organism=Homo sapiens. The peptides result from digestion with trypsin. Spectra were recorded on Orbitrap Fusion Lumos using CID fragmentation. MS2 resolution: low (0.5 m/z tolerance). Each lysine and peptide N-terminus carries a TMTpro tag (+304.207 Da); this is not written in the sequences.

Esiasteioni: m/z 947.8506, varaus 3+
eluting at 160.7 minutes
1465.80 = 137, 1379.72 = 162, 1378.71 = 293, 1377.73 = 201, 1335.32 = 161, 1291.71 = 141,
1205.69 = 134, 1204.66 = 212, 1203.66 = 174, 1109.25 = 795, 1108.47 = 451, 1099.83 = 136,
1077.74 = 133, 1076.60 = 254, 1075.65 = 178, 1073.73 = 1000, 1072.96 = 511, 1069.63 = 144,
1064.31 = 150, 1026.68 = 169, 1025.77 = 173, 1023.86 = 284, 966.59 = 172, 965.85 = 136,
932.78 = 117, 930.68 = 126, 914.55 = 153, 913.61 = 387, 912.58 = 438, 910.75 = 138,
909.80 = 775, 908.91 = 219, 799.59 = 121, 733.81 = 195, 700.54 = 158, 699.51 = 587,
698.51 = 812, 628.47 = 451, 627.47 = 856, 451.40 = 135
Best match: LFSFLYQSSPDQVIDVAPELLR, 0.90
Mods: only the fixed ones
Elemental formula: C126[13C]7H206N28[15N]2O38
Theoretical neutral mass: 2840.5285 Da
Precursor mass error: +0.5 ppm
Bonds covered: 6 of 21
Order not fixed by the main ion series: L1-F4, L5-Y6, Q7-S9, P10-V13, I14-V16, P18-R22
Fragment ions:
y5	627.47
y6	698.51
b16++	1072.96
y5 isotope	628.47
b17++	1108.47
y8 or b5	912.58
b13++	908.91
b9	1377.73
b6	1075.65
b7 or y21-H2O++	1203.66
y9	1025.77
b14++ or y17++	965.85
b4	799.59